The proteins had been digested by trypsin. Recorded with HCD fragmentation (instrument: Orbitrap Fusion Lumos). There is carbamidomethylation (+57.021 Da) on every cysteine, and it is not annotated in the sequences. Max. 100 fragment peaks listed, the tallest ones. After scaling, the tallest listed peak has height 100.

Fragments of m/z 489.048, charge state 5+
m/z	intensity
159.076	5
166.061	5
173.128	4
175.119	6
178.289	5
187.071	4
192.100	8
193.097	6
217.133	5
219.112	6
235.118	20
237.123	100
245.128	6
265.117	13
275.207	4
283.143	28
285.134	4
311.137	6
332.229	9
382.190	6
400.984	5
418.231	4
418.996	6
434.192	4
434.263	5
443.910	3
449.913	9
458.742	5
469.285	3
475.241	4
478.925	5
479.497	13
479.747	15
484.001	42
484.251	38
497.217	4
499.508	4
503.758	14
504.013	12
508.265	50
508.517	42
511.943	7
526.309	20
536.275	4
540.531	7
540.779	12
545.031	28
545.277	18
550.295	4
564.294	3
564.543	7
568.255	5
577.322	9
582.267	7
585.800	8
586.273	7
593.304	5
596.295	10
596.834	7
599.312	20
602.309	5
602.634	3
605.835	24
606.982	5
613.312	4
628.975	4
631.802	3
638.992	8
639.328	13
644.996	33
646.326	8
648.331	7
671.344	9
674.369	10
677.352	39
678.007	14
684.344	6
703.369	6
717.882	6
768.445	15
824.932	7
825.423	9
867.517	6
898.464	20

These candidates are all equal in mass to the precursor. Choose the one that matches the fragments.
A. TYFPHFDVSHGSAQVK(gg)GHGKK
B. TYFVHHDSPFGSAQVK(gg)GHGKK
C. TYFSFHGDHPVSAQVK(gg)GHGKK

Option: A; peptide: TYFPHFDVSHGSAQVK(gg)GHGKK.

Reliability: 99%
Peak identities: a(2) = 237.123, y(18)+++ = 677.352, y(17)+++ = 644.996, y(11)++ = 605.835, y(16)++ = 898.464, y(5) = 526.309, y(16)+++ = 599.312, y(6) = 768.445, b(2) = 265.117, y(12)++ = 674.369, y(12)+++ = 449.913, y(3) = 332.229, y(10)++ = 577.322, y(11)-H2O++ = 596.834, y(15)++ = 824.932, y(14)+++ = 511.943, y(7) = 867.517, y(13)++ = 717.882, FPH internal = 382.190, y(13)+++ = 478.925, y(7)++ = 434.263, PHFD internal = 497.217, y(15)+++ = 550.295, y(2) = 275.207, y(4) = 469.285